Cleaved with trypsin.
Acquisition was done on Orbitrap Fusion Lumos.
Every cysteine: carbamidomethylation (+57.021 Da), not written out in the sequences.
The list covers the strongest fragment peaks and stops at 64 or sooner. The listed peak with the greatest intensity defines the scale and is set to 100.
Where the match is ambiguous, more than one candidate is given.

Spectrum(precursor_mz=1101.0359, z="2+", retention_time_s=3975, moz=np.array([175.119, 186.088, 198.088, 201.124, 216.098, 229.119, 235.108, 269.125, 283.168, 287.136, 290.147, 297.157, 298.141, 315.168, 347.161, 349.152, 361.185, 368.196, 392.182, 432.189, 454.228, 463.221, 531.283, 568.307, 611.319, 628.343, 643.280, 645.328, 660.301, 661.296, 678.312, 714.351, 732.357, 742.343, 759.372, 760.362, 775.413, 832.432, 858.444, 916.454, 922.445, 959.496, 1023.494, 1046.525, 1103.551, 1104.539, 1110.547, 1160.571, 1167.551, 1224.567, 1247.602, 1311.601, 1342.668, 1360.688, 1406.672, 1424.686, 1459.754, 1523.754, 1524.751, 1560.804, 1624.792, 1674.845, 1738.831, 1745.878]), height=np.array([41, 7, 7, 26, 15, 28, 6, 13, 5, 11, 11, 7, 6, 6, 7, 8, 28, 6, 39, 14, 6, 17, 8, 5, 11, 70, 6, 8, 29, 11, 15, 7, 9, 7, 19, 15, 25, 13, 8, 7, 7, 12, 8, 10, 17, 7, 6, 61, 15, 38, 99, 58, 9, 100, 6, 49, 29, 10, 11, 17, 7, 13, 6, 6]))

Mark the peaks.
y14-CH4SO 1360.688, y13-CH4SO 1247.602, y6 628.343, b12-H2O 1160.571, y13 1311.601, y14 1424.686, y1 175.119, b3 392.182, y12 1224.567, b6-H2O 660.301, y15-CH4SO 1459.754, b2 229.119, y3 361.185, a2 201.124, y7 775.413, b7-H2O 759.372, b4 463.221, y11-CH4SO 1103.551, y16-CH4SO 1560.804, y11 1167.551, b7-NH3 760.362, b6 678.312, internal NT 216.098, internal ANT-H2O 269.125, y17-CH4SO 1674.845, b9-H2O 959.496, y15 M+1 1524.751, y2 290.147, internal ANT 287.136, y6-NH3 611.319, y10-CH4SO 1046.525, y15 1523.754, y5 531.283, y8-CH4SO 858.444, internal YAN 349.152, y9 1023.494, y16 1624.792, y8 922.445, internal NTV-H2O 297.157, internal AN 186.088, internal NT-H2O 198.088, internal YA 235.108, y17 1738.831, y18-CH4SO 1745.878, internal NTV 315.168, internal PGIAD 454.228, y14-H2O 1406.672

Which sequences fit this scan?
DLYANTVLSGGSTM(ox)FPGIADR 99%

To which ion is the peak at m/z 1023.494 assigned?
That's y9 at m/z 1023.494, in other words the last 9 residues (TMFPGIADR), charge 1+.

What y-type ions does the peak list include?
y1, y2, y3, y5, y6, y7, y8, y9, y11, y12, y13, y14, y15, y16 and y17.

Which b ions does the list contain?
b2, b3, b4 and b6.